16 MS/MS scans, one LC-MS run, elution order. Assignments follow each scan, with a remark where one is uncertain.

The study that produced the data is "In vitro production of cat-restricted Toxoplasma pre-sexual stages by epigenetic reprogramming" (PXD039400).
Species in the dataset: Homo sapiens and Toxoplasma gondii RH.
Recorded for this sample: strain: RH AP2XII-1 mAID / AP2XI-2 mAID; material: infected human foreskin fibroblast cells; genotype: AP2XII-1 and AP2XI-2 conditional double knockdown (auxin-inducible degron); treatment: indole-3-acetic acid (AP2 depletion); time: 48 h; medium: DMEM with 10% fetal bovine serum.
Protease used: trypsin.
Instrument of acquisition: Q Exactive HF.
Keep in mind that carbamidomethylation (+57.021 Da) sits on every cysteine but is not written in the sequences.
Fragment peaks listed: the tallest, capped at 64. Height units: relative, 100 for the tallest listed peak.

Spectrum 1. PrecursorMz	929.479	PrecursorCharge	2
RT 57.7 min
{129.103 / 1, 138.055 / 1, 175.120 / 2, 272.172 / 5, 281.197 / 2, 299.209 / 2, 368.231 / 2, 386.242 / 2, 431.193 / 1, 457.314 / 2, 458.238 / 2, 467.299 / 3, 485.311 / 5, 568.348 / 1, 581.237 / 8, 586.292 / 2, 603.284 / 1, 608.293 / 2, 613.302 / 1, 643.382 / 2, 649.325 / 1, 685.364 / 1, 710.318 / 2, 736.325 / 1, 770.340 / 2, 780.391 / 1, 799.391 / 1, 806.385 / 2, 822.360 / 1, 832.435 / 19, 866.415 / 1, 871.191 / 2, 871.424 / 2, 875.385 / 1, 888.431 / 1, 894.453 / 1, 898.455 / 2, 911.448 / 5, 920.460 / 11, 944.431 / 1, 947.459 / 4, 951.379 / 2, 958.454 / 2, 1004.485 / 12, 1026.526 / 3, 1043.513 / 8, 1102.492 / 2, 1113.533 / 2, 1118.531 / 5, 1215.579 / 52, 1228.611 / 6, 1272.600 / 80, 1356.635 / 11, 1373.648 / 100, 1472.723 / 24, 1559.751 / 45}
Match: KAVSVTGPNGDFVQGEPR
Confidence: 99%
Mods: none
Elemental formula: C80H128N24O27
Stretches of unproven order: K1-V3, G15-E16
Ions assigned: 175.120 y_1, 272.172 y_2, 281.197 b_3-H2O, 299.209 b_3, 368.231 b_4-H2O, 386.242 b_4, 457.314 a_5, 458.238 y_4, 467.299 b_5-H2O, 485.311 b_5, 568.348 b_6-H2O, 586.292 y_5, 608.293 y_11²⁺, 643.382 b_7, 685.364 y_6, 832.435 y_7, 947.459 y_8, 1004.485 y_9, 1026.526 b_11, 1118.531 y_10, 1215.579 y_11, 1272.600 y_12, 1356.635 y_13-NH3, 1373.648 y_13, 1472.723 y_14, 1559.751 y_15

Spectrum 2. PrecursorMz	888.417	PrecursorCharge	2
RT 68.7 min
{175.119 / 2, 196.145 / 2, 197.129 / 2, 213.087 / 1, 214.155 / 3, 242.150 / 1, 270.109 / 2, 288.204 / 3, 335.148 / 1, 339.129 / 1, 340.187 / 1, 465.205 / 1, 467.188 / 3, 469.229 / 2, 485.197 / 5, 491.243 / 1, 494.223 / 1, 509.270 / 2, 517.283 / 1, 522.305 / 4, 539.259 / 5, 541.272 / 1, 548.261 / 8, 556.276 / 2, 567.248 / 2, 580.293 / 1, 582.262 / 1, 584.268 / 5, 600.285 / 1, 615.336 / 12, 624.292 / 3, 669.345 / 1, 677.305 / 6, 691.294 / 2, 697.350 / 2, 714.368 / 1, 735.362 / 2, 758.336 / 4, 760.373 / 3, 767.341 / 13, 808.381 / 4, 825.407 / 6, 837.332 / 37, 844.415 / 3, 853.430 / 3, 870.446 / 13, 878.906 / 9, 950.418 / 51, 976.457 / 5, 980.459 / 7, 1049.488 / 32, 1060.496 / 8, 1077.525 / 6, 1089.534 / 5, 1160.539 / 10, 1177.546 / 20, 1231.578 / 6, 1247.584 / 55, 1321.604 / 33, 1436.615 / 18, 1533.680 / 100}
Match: QLPDGSQVICEGGVCR as its M+1 isotope
Confidence: 99%
Mods: only the fixed ones
Elemental formula: C71H119N23O26S2
Stretches of unproven order: Q1-L2, G5-S6, G13-V14
Ions assigned: 175.119 y_1, 213.087 internal PD, 214.155 a_2, 242.150 b_2, 270.109 internal PDG, 335.148 y_2, 485.197 internal PDGSQ, 491.243 y_4, 494.223 b_5-NH3, 548.261 y_5, 584.268 internal PDGSQV, 677.305 y_6, 758.336 y_14-H2O²⁺, 767.341 y_14²⁺, 808.381 b_8-NH3, 825.407 b_8, 837.332 y_7, 878.906 parent-H2O²⁺, 950.418 y_8, 1049.488 y_9, 1177.546 y_10, 1321.604 y_12, 1436.615 y_13, 1533.680 y_14

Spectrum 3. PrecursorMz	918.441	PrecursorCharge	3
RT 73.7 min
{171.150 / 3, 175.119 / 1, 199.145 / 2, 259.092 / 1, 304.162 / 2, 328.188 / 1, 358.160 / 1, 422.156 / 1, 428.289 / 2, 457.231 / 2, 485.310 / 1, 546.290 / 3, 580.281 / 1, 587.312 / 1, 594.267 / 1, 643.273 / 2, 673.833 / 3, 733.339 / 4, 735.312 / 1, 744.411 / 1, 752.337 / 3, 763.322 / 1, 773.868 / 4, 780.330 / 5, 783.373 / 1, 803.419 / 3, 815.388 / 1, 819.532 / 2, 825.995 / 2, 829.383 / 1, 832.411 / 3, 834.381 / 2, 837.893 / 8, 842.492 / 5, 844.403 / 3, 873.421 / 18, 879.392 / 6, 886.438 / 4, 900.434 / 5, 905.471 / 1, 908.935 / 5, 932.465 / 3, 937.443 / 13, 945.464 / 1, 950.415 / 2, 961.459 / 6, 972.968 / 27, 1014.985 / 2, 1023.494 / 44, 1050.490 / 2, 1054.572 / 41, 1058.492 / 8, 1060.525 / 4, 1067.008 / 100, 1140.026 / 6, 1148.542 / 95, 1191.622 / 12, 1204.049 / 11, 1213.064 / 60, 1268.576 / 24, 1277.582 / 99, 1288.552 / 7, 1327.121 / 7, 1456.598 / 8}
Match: VVEEYSTAQAQAEREEEKELEER as its M+1 isotope
Confidence: 99%
Mods: none
Elemental formula: C114H182N32O47
Stretches of unproven order: A12-E13, R14-E16, K18-E19, L20-E21
Ions assigned: 171.150 a_2, 175.119 y_1, 199.145 b_2, 259.092 internal EE, 304.162 y_2, 328.188 b_3, 358.160 internal VEE, 422.156 internal EEY, 457.231 b_4, 546.290 y_4, 673.833 y_10²⁺, 773.868 y_12²⁺, 803.419 y_6, 829.383 y_13-NH3²⁺, 837.893 y_13²⁺, 873.421 y_14²⁺, 932.465 y_7, 937.443 y_15²⁺, 972.968 y_16²⁺, 1014.985 y_17-NH3²⁺, 1023.494 y_17²⁺, 1058.492 y_18-NH3²⁺, 1067.008 y_18²⁺, 1140.026 y_19-NH3²⁺, 1148.542 y_19²⁺, 1204.049 y_20-H2O²⁺, 1213.064 y_20²⁺, 1268.576 y_21-H2O²⁺, 1327.121 y_22²⁺

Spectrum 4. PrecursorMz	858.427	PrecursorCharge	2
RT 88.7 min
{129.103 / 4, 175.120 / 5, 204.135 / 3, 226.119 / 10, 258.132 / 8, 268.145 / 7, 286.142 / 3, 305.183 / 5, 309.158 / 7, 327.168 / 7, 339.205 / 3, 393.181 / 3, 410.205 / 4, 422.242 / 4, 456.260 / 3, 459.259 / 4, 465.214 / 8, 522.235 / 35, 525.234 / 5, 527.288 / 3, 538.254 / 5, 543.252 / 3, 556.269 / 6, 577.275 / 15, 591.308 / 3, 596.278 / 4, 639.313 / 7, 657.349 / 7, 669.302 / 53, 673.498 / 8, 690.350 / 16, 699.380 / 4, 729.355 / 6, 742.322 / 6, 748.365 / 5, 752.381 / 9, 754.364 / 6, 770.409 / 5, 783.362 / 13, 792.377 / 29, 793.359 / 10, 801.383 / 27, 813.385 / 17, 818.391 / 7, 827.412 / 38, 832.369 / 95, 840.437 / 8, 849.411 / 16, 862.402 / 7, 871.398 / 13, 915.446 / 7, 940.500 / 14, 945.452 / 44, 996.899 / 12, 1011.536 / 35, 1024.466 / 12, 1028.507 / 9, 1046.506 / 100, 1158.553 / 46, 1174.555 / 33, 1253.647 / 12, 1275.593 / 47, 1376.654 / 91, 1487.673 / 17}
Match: LPQTTQTIYFGCTGK as its M+1 isotope
Confidence: 99%
Mods: only the fixed ones
Elemental formula: C76H119N19O24S
Stretches of unproven order: P2-Q3, G14-K15
Ions assigned: 129.103 y_1-H2O, 204.135 y_2, 226.119 internal PQ, 305.183 y_3, 309.158 internal PQT-H2O, 327.168 internal PQT, 339.205 b_3, 422.242 b_4-H2O, 465.214 y_4, 522.235 y_5, 556.269 internal PQTTQ, 669.302 y_6, 770.409 b_7, 792.377 y_14-H2O²⁺, 801.383 y_14²⁺, 832.369 y_7, 849.411 parent-NH3²⁺, 945.452 y_8, 1046.506 y_9, 1174.555 y_10, 1275.593 y_11, 1376.654 y_12, 1487.673 y_13-NH3

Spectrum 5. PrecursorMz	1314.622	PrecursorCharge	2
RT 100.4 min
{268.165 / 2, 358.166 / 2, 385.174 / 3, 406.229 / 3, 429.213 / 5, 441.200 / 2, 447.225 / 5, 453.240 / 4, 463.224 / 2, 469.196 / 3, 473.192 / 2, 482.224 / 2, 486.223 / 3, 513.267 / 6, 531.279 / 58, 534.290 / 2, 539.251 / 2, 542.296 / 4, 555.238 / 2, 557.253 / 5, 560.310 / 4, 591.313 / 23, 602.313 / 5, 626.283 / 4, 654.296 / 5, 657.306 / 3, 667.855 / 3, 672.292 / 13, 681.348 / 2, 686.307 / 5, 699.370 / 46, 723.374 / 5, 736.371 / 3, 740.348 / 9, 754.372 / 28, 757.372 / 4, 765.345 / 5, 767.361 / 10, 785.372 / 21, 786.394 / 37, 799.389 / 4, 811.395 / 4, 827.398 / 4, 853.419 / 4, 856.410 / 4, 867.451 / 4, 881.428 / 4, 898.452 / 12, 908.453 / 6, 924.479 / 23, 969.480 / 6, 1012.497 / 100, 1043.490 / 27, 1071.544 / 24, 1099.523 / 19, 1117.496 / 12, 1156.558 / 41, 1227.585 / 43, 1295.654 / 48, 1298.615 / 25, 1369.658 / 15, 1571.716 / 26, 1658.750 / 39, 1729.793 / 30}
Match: AGAVEEDLLASSDAAAGSPESPAPGETK as its M+1 isotope
Confidence: 99%
Mods: none
Elemental formula: C109H175N29O46
Stretches of unproven order: A1-E6, S12-D13, P19-E20, P24-K28
Ions assigned: 385.174 internal ESPA, 482.224 internal PESPA, 513.267 y_5-H2O, 531.279 y_5, 539.251 b_6-H2O, 557.253 b_6, 602.313 y_6, 672.292 b_7, 681.348 y_7-H2O, 699.370 y_7, 757.372 a_8, 767.361 b_8-H2O, 785.372 b_8, 786.394 y_8, 898.452 b_9, 969.480 b_10, 1012.497 y_10, 1099.523 y_11, 1156.558 y_12, 1227.585 y_13, 1298.615 y_14, 1369.658 y_15, 1571.716 y_17, 1658.750 y_18, 1729.793 y_19

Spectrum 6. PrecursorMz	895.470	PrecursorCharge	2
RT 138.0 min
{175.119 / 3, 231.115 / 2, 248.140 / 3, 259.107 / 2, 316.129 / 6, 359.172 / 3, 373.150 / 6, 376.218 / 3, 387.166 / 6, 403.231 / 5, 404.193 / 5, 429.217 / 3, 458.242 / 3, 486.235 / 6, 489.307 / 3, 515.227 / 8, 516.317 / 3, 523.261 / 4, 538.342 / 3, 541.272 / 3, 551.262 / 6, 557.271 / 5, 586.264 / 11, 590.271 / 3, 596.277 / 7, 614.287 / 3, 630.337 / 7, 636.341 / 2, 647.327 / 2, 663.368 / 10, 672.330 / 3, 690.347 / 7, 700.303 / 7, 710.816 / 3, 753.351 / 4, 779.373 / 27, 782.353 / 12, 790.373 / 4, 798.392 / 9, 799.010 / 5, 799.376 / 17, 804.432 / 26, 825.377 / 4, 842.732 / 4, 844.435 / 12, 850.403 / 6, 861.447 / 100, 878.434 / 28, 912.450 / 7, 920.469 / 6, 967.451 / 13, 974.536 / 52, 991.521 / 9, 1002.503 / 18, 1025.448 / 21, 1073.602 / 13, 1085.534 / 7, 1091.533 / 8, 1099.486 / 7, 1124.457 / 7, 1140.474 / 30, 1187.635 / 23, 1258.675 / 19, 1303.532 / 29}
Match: QFGAQANVIGPW(diox)IQTK
Confidence: 90%
Mods: dioxidation on W12
Elemental formula: C81H124N22O24
Stretches of unproven order: Q1-A4, P11-W12, Q14-K16
Ions assigned: 248.140 a_2, 259.107 b_2-NH3, 316.129 b_3-NH3, 373.150 internal GPW(diox), 376.218 y_3, 387.166 b_4-NH3, 404.193 b_4, 429.217 internal PW(diox)I, 486.235 internal IGPW(diox), 489.307 y_4, 515.227 b_5-NH3, 557.271 internal PW(diox)IQ, 586.264 b_6-NH3, 690.347 y_5-NH3, 700.303 b_7-NH3, 798.392 b_8-H2O, 799.376 b_8-NH3, 804.432 y_6, 844.435 y_7-NH3, 861.447 y_7, 912.450 b_9-NH3, 974.536 y_8, 1073.602 y_9, 1187.635 y_10, 1258.675 y_11

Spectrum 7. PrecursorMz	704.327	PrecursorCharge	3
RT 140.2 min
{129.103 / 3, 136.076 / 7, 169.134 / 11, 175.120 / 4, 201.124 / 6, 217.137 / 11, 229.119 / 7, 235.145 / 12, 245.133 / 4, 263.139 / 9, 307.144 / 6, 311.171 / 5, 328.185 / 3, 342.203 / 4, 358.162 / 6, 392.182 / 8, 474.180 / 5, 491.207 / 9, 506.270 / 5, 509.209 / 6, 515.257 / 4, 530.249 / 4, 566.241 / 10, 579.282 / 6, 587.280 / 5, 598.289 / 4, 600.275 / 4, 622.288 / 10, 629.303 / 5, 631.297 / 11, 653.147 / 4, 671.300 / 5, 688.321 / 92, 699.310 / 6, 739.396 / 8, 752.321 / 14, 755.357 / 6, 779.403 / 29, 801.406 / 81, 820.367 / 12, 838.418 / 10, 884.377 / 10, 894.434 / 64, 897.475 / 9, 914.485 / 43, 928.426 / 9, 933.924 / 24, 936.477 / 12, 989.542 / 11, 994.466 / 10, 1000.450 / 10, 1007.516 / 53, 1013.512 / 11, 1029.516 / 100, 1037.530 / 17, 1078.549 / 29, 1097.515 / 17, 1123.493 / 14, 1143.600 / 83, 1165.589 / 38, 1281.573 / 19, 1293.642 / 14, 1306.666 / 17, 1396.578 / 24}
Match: LMVEELDGTKNEWGW(ox)CK
Confidence: 40%
Close rivals: something else, 60%
Ions assigned: 129.103 y_1-H2O, 217.137 a_2, 245.133 b_2, 307.144 y_2, 491.207 y_3-H2O, 566.241 y_4, 752.321 y_5, 755.357 y_12²⁺, 884.377 y_14²⁺, 933.924 y_15²⁺, 1123.493 y_8, 1281.573 y_10, 1396.578 y_11

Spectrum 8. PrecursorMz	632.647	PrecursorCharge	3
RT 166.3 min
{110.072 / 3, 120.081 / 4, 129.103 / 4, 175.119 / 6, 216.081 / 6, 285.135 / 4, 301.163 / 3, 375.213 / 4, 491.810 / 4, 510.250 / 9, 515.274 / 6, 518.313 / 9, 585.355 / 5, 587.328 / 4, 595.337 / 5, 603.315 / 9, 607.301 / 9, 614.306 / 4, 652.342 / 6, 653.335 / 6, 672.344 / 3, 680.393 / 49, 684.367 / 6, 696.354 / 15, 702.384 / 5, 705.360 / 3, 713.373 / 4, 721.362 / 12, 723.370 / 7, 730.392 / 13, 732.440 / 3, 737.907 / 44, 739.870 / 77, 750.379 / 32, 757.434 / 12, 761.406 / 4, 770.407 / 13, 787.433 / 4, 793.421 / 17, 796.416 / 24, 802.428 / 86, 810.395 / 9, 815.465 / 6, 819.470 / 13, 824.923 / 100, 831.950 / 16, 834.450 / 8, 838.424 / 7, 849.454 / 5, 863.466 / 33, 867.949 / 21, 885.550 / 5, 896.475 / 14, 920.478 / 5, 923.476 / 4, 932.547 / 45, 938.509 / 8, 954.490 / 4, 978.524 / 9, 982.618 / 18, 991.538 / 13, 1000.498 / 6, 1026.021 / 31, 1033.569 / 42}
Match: CMEDGLTRPFALESLR as its M+1 isotope
Confidence: 80%
Close rivals: something else, 20%
Ions assigned: 120.081 imm. F, 175.119 y_1, 595.337 y_10²⁺, 680.393 y_12²⁺, 737.907 y_13²⁺, 793.421 y_14-H2O²⁺, 802.428 y_14²⁺, 867.949 y_15²⁺

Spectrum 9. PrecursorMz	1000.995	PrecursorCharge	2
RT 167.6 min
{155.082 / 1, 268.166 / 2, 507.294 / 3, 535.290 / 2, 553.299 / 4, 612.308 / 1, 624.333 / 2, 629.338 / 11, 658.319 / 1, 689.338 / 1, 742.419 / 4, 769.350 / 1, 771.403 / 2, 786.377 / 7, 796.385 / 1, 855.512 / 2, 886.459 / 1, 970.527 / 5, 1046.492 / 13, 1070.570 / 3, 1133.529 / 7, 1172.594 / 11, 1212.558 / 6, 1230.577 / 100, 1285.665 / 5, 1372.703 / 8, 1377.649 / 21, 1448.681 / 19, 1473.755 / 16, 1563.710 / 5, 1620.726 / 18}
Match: PGILGDAFPSPYPNEEAAR
Confidence: 99%
Mods: none
Elemental formula: C90H133N23O29
Stretches of unproven order: P1-G2, P11-Y12, P13-R19
Ions assigned: 155.082 b_2, 268.166 b_3, 535.290 b_6-H2O, 553.299 b_6, 624.333 b_7, 769.350 y_7-NH3, 771.403 b_8, 786.377 y_7, 1046.492 y_9, 1133.529 y_10, 1212.558 y_11-H2O, 1230.577 y_11, 1377.649 y_12, 1448.681 y_13, 1563.710 y_14, 1620.726 y_15

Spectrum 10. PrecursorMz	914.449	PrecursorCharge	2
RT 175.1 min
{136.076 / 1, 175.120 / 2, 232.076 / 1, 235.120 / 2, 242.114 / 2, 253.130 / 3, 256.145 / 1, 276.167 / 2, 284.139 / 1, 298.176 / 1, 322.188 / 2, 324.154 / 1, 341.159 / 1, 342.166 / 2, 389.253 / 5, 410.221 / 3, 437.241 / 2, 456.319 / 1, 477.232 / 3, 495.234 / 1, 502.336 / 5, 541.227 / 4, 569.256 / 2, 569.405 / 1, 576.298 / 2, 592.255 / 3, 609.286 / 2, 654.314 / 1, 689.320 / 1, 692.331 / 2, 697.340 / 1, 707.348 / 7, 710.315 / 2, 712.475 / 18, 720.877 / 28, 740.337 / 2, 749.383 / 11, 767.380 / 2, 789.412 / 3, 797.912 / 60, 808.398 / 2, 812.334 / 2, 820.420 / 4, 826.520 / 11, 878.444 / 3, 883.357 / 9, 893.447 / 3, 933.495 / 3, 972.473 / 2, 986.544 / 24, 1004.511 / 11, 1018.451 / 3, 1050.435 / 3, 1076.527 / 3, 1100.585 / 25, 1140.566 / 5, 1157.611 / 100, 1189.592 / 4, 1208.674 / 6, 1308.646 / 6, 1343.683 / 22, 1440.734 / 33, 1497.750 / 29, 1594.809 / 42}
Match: ACPGPWGNCNPLLLTR as its M+2 isotope
Confidence: 99%
Mods: only the fixed ones
Elemental formula: C79H124N24O22S2
Stretches of unproven order: A1-C2, P11-L12
Ions assigned: 175.120 y_1, 232.076 b_2, 256.145 internal PW-CO, 276.167 y_2, 284.139 internal PW, 341.159 internal GPW, 389.253 y_3, 495.234 internal PGPWG, 502.336 y_4, 712.475 y_6, 720.877 y_12²⁺, 749.383 y_13²⁺, 789.412 y_14-NH3²⁺, 797.912 y_14²⁺, 826.520 y_7, 986.544 y_8, 1100.585 y_9, 1140.566 y_10-NH3, 1157.611 y_10, 1343.683 y_11, 1440.734 y_12, 1497.750 y_13, 1594.809 y_14

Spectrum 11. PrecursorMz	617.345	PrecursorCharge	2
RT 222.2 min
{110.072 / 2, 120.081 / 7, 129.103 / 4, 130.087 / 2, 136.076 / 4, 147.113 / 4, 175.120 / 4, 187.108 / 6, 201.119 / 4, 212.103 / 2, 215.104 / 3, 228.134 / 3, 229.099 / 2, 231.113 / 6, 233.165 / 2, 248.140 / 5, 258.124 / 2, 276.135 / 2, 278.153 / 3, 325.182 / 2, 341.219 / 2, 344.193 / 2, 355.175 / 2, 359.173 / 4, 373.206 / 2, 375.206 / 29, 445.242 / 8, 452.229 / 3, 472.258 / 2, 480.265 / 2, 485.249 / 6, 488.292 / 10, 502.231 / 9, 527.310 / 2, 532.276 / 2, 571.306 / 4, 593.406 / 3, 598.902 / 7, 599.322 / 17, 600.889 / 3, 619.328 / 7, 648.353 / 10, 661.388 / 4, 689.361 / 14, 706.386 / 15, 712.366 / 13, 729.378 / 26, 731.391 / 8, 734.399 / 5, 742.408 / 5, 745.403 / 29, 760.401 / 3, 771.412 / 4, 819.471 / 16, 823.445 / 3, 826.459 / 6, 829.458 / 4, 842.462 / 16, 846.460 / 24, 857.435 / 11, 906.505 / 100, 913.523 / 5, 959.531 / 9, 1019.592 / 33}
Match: DVISLW(diox)LTVR
Confidence: 85%
Close rivals: something else, 15%
Mods: dioxidation on W6
Elemental formula: C56H92N14O17
Stretches of unproven order: D1-V2, W6-V9
Ions assigned: 175.120 y_1, 187.108 a_2, 215.104 b_2, 445.242 y_7-NH3²⁺, 532.276 internal ISLW(diox), 689.361 y_5-NH3, 706.386 y_5, 819.471 y_6, 906.505 y_7, 1019.592 y_8

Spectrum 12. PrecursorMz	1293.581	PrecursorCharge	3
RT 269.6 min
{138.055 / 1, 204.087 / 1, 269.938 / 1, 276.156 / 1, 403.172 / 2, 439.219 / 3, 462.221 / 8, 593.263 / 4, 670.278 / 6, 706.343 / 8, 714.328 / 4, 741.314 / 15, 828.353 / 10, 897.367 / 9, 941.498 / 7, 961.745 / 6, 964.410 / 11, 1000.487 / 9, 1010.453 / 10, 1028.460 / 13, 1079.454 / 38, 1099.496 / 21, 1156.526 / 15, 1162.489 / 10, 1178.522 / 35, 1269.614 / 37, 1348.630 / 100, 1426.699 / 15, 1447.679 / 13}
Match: SHGETSAASSLAGLGATDEDGDAEEAVGLVDEELMGEEK as its M+2 isotope
Confidence: 90%
Mods: none
Elemental formula: C157H250N42O70S
Stretches of unproven order: S1-A7, S10-L11, G15-D20, G21-A26, G28-L29, G36-E37, E38-K39
Ions assigned: 276.156 y_2, 462.221 y_4, 593.263 y_5, 670.278 b_7, 706.343 y_6, 741.314 b_8, 828.353 b_9, 897.367 b_10-H2O, 964.410 y_8, 1010.453 y_19²⁺, 1028.460 b_11, 1079.454 y_9, 1099.496 b_12, 1156.526 b_13, 1178.522 y_10, 1269.614 b_14, 1348.630 y_12, 1447.679 y_13

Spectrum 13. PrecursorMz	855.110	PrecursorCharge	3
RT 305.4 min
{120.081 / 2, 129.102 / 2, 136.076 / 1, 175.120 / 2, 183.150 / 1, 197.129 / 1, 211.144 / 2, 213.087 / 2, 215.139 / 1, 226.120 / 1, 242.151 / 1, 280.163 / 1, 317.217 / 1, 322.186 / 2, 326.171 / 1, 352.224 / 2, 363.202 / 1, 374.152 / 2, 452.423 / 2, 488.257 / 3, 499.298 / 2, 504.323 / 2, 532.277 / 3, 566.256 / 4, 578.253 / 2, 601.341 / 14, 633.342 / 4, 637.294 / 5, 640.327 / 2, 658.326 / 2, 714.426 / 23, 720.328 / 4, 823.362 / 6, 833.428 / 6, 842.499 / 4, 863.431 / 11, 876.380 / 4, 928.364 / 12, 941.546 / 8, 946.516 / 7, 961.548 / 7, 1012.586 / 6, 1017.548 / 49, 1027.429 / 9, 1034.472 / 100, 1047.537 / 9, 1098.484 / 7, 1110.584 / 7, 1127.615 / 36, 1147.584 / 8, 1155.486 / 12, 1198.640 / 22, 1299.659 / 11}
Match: NNSGPHLIIAPLSTLPNWADEFR as its M+1 isotope
Confidence: 90%
Mods: none
Elemental formula: C116H176N32O34
Stretches of unproven order: N1-I8, P11-L15, P16-N17
Ions assigned: 120.081 imm. F, 175.120 y_1, 183.150 internal PL-CO, 197.129 internal TL-H2O, 211.144 internal PL, 215.139 internal TL, 226.120 y_3²⁺, 322.186 y_2, 566.256 y_4, 637.294 y_5, 823.362 y_6, 833.428 b_8, 946.516 b_9, 1017.548 b_10, 1034.472 y_8, 1047.537 b_20-H2O²⁺

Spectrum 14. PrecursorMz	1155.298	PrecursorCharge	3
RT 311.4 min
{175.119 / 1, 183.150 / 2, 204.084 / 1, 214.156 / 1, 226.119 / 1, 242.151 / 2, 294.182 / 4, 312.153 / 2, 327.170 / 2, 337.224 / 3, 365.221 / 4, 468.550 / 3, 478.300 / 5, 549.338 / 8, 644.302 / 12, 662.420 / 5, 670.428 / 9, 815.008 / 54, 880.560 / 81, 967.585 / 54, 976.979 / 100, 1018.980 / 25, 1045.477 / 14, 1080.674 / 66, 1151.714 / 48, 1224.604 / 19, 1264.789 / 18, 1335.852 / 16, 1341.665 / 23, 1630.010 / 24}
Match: QSLSPDSAALNSSSYASPAPPVALALSPLPLSVVR as its M+1 isotope
Confidence: 85%
Close rivals: something else, 15%
Mods: none
Elemental formula: C154H252N40O50
Stretches of unproven order: Q1-A19, P20-V22, P28-L29, P30-V34
Ions assigned: 175.119 y_1, 294.182 internal PPV, 312.153 b_3-NH3, 478.300 internal PPVAL, 549.338 internal PPVALA, 670.428 y_6, 815.008 y_16²⁺, 880.560 y_8, 967.585 y_9, 1080.674 y_10, 1151.714 y_11, 1264.789 y_12, 1335.852 y_13

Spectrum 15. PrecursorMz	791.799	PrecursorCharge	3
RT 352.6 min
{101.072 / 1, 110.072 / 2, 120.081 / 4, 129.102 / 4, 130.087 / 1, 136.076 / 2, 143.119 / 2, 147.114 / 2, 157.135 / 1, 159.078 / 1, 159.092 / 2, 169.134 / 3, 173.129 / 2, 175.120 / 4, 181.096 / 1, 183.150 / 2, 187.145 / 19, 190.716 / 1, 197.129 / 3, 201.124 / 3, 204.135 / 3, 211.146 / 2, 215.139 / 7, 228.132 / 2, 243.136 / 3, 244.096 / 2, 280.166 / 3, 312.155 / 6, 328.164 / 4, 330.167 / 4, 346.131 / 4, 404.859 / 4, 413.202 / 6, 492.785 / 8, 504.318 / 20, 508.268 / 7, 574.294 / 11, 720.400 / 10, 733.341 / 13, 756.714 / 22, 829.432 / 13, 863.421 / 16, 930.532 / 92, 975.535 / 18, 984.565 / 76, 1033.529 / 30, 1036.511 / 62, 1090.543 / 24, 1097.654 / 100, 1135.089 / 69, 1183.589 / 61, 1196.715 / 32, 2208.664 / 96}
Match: RPQYLIVGGLVFVPLSEPFLK as its M+1 isotope
Confidence: 90%
Mods: none
Elemental formula: C116H182N26O27
Stretches of unproven order: R1-G9, F12-V13, P14-L15, S16-E17, F19-L20
Ions assigned: 101.072 imm. Q, 120.081 imm. F, 129.102 y_1-H2O, 130.087 y_1-NH3, 136.076 imm. Y, 147.114 y_1, 204.135 y_3²⁺, 312.155 internal LSE-H2O, 330.167 internal LSE, 492.785 b_9²⁺, 504.318 y_4, 720.400 y_6, 930.532 y_8, 984.565 b_9, 1097.654 b_10, 1196.715 b_11

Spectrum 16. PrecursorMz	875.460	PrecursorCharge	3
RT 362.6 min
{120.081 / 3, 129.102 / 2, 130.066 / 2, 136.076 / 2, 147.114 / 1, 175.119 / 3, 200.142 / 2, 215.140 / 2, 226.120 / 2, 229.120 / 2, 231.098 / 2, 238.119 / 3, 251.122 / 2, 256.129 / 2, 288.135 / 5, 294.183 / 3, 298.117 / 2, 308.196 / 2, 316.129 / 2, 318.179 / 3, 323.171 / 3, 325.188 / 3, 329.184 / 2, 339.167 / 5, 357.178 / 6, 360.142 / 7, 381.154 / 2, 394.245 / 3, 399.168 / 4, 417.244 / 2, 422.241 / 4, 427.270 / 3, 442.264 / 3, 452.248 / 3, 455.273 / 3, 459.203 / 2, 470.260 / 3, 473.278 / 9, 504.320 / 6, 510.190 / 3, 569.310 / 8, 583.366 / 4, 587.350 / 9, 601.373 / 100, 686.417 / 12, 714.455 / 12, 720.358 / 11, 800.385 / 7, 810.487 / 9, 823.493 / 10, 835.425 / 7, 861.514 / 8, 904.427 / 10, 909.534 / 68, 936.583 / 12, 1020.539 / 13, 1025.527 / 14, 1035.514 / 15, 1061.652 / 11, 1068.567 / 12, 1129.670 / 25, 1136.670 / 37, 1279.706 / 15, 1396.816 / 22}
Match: EWTEEMPPQVFISLLHVGLVGNK as its M+1 isotope
Confidence: 90%
Mods: none
Elemental formula: C121H187N29O34S
Stretches of unproven order: E1-W2, T3-M6, P7-V10, F11-I12, S13-L15, G18-L19, G21-N22
Ions assigned: 120.081 imm. F, 129.102 y_1-H2O, 147.114 y_1, 288.135 a_2, 294.183 y_6²⁺, 298.117 b_2-H2O, 316.129 b_2, 318.179 y_3, 323.171 internal PPQ, 325.188 internal PQV, 360.142 internal TEE, 399.168 b_3-H2O, 417.244 y_4, 422.241 internal PPQV, 569.310 internal PPQVF, 587.350 y_6, 686.417 y_7, 823.493 y_8, 909.534 y_17²⁺, 1136.670 y_11, 1396.816 y_13